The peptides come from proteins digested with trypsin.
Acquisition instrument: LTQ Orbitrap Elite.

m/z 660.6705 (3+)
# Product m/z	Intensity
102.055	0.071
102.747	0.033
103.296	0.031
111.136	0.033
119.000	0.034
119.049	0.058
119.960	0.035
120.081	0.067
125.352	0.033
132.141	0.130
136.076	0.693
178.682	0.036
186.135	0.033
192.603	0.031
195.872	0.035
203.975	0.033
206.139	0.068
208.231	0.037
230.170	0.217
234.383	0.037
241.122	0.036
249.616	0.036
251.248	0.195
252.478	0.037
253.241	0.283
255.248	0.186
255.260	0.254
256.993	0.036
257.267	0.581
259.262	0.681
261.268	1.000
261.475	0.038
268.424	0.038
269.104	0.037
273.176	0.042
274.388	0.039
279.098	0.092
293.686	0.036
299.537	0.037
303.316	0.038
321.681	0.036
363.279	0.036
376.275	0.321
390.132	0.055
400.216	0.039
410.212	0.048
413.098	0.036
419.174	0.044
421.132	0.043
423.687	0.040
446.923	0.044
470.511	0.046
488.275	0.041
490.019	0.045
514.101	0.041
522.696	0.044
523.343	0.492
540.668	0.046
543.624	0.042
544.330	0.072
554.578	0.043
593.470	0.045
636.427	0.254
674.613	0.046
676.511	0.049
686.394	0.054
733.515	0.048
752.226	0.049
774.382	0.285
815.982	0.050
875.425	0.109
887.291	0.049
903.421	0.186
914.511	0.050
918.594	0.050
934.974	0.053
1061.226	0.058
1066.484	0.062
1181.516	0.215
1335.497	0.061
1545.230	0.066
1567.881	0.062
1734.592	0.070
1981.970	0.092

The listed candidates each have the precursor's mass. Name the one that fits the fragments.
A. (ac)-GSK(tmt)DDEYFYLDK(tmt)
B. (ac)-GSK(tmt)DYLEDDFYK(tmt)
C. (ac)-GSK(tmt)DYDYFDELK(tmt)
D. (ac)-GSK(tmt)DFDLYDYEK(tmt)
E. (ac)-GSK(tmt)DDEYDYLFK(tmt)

Answer E: (ac)-GSK(tmt)DDEYDYLFK(tmt).

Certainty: very high, 99%
Fragment assignments:
  136.08 Imm-Y
  523.34 y2
  376.28 y1
  774.38 b5
  636.43 y3
  230.17 whole tag
  1181.52 b8
  903.42 b6
  875.43 a6
  544.33 b3
  102.06 Imm-E
  120.08 Imm-F
  1066.48 b7
  914.51 y5